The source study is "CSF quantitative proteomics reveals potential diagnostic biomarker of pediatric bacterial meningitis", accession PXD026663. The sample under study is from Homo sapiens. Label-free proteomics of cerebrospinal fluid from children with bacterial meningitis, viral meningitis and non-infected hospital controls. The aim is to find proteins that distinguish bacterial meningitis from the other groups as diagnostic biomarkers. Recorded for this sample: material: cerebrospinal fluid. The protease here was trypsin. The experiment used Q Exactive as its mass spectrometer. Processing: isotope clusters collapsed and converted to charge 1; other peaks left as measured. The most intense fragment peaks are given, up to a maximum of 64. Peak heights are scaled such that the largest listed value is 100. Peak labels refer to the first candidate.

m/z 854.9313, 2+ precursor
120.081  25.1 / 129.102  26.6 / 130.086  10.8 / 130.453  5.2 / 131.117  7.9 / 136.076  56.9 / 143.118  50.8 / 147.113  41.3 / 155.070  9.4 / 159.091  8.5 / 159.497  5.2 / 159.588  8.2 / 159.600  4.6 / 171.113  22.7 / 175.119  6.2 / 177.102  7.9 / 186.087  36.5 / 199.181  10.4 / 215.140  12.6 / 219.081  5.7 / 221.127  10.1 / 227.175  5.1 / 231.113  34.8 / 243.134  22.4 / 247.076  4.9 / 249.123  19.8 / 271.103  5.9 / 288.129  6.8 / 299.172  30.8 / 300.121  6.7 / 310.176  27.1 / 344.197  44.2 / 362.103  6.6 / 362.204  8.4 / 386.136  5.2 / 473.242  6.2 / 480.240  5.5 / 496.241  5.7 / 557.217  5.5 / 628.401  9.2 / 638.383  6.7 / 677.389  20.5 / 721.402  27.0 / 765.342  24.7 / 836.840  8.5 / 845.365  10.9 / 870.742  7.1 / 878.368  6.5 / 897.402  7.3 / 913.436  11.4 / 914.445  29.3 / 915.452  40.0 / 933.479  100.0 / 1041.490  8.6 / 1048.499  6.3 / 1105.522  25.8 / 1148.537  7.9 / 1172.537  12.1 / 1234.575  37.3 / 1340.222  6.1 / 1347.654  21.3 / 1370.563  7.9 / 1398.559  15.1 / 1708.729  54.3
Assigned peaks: y1 at 175.119 | y6 at 721.402 | y8 at 933.479 | y9 at 1048.499 | y10 at 1105.522 | y11 at 1234.575 | y12 at 1347.654 | b2 at 249.123 | b3 at 362.204 | y8-H2O at 915.452 | b2-H2O at 231.113 | b3-H2O at 344.197 | a2 at 221.127 | imm. F at 120.081
Call: FTILEGDPDGQFTIR (confidence 99%)
Modifications: none; Calculated monoisotopic mass: 1707.8468 Da; Precursor mass error: +0.7 ppm; Backbone bonds with an ion: 8 of 14; Organism: Homo sapiens; Residues the ladder does not order: F1-T2, P8-D9, G10-I14